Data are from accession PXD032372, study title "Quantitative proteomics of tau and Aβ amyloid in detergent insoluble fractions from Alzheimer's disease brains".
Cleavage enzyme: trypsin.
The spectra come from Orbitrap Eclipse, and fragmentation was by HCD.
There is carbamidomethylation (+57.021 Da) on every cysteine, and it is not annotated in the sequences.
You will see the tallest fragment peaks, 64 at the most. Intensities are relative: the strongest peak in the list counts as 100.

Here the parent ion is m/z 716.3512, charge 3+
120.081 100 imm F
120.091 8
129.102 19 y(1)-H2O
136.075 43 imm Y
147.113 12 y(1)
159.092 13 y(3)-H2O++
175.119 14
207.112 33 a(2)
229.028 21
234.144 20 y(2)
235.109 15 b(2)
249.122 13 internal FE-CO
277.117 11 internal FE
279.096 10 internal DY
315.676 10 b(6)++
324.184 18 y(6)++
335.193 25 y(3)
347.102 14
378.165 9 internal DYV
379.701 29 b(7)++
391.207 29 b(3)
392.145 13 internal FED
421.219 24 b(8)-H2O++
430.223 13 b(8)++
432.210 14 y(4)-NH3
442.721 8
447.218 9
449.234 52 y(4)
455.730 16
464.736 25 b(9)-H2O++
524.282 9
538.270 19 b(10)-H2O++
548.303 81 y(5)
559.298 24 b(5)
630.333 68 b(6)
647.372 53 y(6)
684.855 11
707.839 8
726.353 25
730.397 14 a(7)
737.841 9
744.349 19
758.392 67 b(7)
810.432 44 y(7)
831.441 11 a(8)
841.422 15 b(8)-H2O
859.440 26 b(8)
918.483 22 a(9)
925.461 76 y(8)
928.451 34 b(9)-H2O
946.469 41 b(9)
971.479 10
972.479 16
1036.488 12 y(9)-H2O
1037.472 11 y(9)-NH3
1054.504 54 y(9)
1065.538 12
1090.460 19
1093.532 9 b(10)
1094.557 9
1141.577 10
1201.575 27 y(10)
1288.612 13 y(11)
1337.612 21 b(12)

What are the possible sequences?
SFRPAAQTSFEDYVVNTSK - 0.99

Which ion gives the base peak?
You are looking at imm F at m/z 120.081, which corresponds to the immonium ion of phenylalanine.

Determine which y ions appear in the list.
y1, y2, y3, y4, y5, y6, y7, y8, y9, y10 and y11.

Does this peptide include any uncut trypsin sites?
No site was missed.

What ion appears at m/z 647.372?
The ion y(6) gives the peak at m/z 647.372; it corresponds to the last 6 residues (VVNTSK), charge 1+.